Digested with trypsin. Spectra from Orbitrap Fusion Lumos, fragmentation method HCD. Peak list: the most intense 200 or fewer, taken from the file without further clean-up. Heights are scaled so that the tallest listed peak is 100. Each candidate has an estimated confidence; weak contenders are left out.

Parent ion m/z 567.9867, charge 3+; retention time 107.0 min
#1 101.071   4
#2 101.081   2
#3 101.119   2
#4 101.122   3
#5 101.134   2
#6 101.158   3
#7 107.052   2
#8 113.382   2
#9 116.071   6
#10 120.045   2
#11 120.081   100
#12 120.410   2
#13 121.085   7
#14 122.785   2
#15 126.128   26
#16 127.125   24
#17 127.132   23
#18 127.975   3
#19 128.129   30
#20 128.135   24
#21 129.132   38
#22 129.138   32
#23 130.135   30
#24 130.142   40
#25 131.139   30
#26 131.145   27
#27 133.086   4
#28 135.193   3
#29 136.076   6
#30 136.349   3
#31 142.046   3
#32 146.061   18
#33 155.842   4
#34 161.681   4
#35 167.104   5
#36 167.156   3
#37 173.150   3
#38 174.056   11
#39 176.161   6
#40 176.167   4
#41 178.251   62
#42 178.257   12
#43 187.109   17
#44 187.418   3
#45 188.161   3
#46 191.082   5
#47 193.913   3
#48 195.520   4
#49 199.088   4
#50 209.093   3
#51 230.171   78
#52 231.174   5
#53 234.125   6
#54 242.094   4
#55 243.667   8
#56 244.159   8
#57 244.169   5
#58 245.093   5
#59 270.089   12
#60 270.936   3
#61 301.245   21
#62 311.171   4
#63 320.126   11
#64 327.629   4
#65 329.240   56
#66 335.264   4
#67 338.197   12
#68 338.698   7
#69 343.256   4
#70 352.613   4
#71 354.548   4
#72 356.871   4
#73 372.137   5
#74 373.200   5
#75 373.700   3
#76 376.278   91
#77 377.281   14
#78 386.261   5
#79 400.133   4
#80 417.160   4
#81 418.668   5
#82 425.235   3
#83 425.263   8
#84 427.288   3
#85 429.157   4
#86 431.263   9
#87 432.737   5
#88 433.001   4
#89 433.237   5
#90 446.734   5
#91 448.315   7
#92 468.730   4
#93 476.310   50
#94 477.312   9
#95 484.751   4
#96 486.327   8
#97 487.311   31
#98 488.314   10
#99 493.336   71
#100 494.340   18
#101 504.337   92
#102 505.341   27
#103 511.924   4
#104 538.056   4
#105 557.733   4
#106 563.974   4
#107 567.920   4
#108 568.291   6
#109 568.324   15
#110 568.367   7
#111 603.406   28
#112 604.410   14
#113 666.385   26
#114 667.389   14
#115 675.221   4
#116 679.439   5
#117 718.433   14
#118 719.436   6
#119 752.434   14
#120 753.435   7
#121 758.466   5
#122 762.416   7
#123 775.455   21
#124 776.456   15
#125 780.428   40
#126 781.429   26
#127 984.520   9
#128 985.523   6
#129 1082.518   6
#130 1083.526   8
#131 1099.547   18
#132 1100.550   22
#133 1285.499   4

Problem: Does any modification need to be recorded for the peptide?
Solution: Yes. Mods: a TMT 6/10/11-plex tag on the N-terminus, oxidation to kynurenine on W3 and a TMT 6/10/11-plex tag on K10.

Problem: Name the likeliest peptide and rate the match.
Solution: [TMT6plex]-VFW[Trp->Kynurenin]NFGDVQK[TMT6plex] [fairly confident]

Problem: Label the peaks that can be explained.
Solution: 376.278 (y1), 504.337 (y2), 603.406 (y3), 718.433 (y4), 775.455 (y5), 329.240 (b1), 476.310 (b2), 666.385 (b3), 780.428 (b4), 984.520 (b6), 1099.547 (b7), 486.327 (y2-H2O), 487.311 (y2-NH3), 244.159 (y2-NH3²⁺), 762.416 (b4-H2O), 1082.518 (b7-NH3), 301.245 (a1), 448.315 (a2), 752.434 (a4), 320.126 (internal FGD), 101.071 (imm. Q), 120.081 (imm. F), 230.171 (whole tag), 126.128 (reporter), 127.125 (reporter), 127.132 (reporter), 128.129 (reporter), 128.135 (reporter), 129.132 (reporter), 129.138 (reporter), 130.135 (reporter), 130.142 (reporter), 131.139 (reporter), 131.145 (reporter), 121.085 (imm. F+i), 231.174 (whole tag+i), 377.281 (y1+i), 477.312 (b2+i), 488.314 (y2-NH3+i), 505.341 (y2+i), 604.410 (y3+i), 667.389 (b3+i), 719.436 (y4+i), 753.435 (a4+i), 776.456 (y5+i), 781.429 (b4+i), 985.523 (b6+i), 1083.526 (b7-NH3+i), 1100.550 (b7+i)

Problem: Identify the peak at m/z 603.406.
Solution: mz=603.406; ion=y3; description=the last 3 residues (VQK), charge 1+

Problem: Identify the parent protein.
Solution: Cell shape-determining protein MreC (Dhaf_4350, B8FVF3), residues 66 to 75.